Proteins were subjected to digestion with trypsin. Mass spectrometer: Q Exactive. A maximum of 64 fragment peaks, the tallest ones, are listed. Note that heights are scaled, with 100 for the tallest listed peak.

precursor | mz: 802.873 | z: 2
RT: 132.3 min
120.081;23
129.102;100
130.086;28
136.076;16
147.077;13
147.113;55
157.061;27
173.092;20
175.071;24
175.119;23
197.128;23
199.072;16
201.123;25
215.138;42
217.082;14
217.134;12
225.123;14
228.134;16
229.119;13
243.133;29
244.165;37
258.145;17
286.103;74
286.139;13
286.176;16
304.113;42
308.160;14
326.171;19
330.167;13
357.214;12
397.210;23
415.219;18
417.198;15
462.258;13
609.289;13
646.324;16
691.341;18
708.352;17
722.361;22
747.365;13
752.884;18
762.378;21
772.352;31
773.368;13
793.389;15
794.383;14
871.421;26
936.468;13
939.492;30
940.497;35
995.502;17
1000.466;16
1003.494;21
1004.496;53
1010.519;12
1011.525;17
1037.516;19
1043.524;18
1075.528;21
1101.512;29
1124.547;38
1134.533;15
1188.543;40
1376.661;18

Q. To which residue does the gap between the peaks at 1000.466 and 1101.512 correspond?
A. The gap comes to 101.046. The residue that fits is threonine (T), residue mass 101.048.

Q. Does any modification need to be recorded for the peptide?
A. Yes; oxidation on M10.

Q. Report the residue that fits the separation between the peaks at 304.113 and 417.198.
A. Observed 113.085, residue mass 113.084, matched to leucine or isoleucine (L/I).

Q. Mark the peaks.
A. y1 +K (147.11), y4 +SEV (462.26), y5 +M[Oxidation] (609.29), y6 +Y (772.35), y7 +V (871.42), y8 +E (1000.47), y9 +T (1101.51), y10 +S (1188.54), b2 +SS (175.07), b3 +E (304.11), b4 +L (417.20), y1-H2O (129.10), y1-NH3 (130.09), y3-H2O (357.21), y6-CH4SO (708.35), y8-CH4SO (936.47), y9-CH4SO (1037.52), y10-CH4SO (1124.55), b2-H2O (157.06), b3-H2O (286.10), a2 (147.08), int SEL (330.17), imm(Y) (136.08)

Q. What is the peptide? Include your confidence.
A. SSELSTEVYM[Oxidation]SEVK (99%)

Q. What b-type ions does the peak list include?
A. b2, b3 and b4.